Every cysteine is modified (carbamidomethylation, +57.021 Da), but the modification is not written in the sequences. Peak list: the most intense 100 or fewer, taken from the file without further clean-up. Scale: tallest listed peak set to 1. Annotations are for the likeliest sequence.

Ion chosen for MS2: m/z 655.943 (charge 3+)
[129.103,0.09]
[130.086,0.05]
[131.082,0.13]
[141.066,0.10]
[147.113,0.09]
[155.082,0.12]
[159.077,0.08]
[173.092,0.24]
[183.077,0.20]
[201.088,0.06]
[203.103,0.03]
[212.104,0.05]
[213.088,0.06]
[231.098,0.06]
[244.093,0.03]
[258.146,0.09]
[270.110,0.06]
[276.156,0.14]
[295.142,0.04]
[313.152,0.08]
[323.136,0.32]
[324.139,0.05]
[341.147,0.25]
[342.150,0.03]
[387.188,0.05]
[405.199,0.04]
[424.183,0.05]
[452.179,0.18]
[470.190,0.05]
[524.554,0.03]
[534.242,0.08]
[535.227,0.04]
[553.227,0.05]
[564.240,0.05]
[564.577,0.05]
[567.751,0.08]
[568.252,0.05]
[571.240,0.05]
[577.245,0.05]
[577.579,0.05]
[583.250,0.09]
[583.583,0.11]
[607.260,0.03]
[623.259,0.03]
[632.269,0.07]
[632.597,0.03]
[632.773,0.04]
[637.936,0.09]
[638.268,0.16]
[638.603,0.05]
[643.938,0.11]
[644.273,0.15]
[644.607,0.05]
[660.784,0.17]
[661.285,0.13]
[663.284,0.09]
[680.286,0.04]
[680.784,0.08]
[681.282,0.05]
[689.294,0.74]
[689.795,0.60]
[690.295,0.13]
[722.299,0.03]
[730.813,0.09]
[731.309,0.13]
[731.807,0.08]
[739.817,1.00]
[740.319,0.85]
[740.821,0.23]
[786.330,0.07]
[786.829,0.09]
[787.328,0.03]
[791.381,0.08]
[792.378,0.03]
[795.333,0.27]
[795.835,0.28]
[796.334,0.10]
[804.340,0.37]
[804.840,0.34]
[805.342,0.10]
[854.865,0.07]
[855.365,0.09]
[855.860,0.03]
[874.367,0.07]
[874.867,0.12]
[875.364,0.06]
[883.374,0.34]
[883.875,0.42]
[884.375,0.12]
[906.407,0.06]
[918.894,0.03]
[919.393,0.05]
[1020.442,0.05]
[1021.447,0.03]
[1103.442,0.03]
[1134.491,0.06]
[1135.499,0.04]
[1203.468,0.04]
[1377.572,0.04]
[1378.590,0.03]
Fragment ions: 147.113 (y1 +K); 276.156 (y2 +E); 405.199 (y3 +E); 203.103 (y3++); 534.242 (y4 +E); 663.284 (y5 +E); 791.381 (y6 +K); 906.407 (y7 +D); 1020.442 (y8 +N); 1134.491 (y9 +N); 567.751 (y9++); 632.269 (y10++ +E); 660.784 (y11++ +G); 1377.572 (y12 +G); 689.294 (y12++); 739.817 (y13++ +T); 804.340 (y14++ +E); 854.865 (y15++ +T); 883.374 (y16++ +G); 918.894 (y17++ +A); 201.088 (b2 +EA); 129.103 (y1-H2O); 130.086 (y1-NH3); 258.146 (y2-H2O); 387.188 (y3-H2O); 680.286 (y12-H2O++); 680.784 (y12-NH3++); 730.813 (y13-H2O++); 731.309 (y13-NH3++); 795.333 (y14-H2O++); 874.367 (y16-H2O++); 874.867 (y16-NH3++); 183.077 (b2-H2O); 341.147 (b4-H2O); 470.190 (b5-H2O); 571.240 (b6-H2O); 173.092 (a2); 131.082 (int. GT-CO); 141.066 (int. GT-H2O); 159.077 (int. GT); 213.088 (int. TE-H2O); 231.098 (int. TE); 244.093 (int. EN); 342.150 (b4-H2O M+1); 568.252 (y9++ M+1); 632.773 (y10++ M+1); 661.285 (y11++ M+1); 681.282 (y12-NH3++ M+1); 689.795 (y12++ M+1); 690.295 (y12++ M+2); 731.807 (y13-NH3++ M+1); 740.319 (y13++ M+1); 740.821 (y13++ M+2); 792.378 (y6 M+1); 795.835 (y14-H2O++ M+1); 796.334 (y14-H2O++ M+2); 804.840 (y14++ M+1); 805.342 (y14++ M+2); 855.365 (y15++ M+1); 855.860 (y15++ M+2); 875.364 (y16-NH3++ M+1); 883.875 (y16++ M+1); 884.375 (y16++ M+2); 919.393 (y17++ M+1); 1021.447 (y8 M+1); 1135.499 (y9 M+1)
Leading candidate: EAGTETGGENNDKEEEEK - high, 99%
Mods: none
Formula: C76H120N22O39
Matched intensity: 80%
Bonds covered: 17 of 17
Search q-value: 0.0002
Protein's organism: Homo sapiens

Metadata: Sample source (organism): Homo sapiens. Experimental condition: strain: RPMI8226; material: myeloma cell line immunoprecipitate; genotype: transfected with HA-EZH2 plasmid; treatment: anti-HA immunoprecipitation (bait HA-EZH2); extract: anti-HA immunoprecipitate, SDS-PAGE gel band, trypsin digest. Digestion protease: trypsin. Setup: LTQ Orbitrap, HCD.